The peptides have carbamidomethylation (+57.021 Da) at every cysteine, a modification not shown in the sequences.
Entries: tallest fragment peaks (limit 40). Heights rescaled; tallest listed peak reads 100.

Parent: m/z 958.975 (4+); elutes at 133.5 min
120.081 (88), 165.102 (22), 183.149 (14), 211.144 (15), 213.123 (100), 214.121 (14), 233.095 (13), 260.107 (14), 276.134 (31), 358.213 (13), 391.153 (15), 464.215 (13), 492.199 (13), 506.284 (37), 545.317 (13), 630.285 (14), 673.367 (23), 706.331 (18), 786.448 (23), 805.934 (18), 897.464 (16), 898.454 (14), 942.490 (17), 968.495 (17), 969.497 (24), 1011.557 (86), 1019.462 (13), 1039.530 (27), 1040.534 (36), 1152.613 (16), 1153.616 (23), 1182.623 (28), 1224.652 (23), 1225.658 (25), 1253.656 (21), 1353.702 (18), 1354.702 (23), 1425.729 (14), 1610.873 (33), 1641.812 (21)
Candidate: TMMQTLAQNPDFAAQMMVNVPLFAGNPQLQEQLR
Match confidence: fairly confident, 90%
PTMs: none | Protein: Ubiquilin-4 (Ubqln4, Q99NB8) | Residues: 403-436 | Taxon: Mus musculus
Fragment assignments: 673.367 (y5) | 786.448 (y6) | 1011.557 (y8) | 506.284 (y8++) | 1182.623 (y10) | 1253.656 (y11) | 1610.873 (y14) | 805.934 (y14++) | 233.095 (b2) | 492.199 (b4) | 706.331 (b6) | 1019.462 (b9) | 897.464 (y7-NH3) | 183.149 (int. PL-CO) | 211.144 (int. PL) | 214.121 (int. VN) | 260.107 (int. MQ) | 276.134 (int. FAG) | 358.213 (int. PLF) | 630.285 (int. PDFAAQ) | 120.081 (imm. F)

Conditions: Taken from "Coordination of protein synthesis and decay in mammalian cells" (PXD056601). This sample is of Mus musculus origin. The study asks how changes in global protein synthesis rates alter protein degradation and dilution rates in mammalian cells. It combines live-cell imaging and modelling with label-free proteomics of mouse fibroblasts (NIH/3T3) and mouse embryonic stem cells (CGR8) treated with cycloheximide or DMSO vehicle. The proteins had been digested by trypsin. The measurements used Orbitrap Exploris 480 as the mass spectrometer and HCD for fragmentation.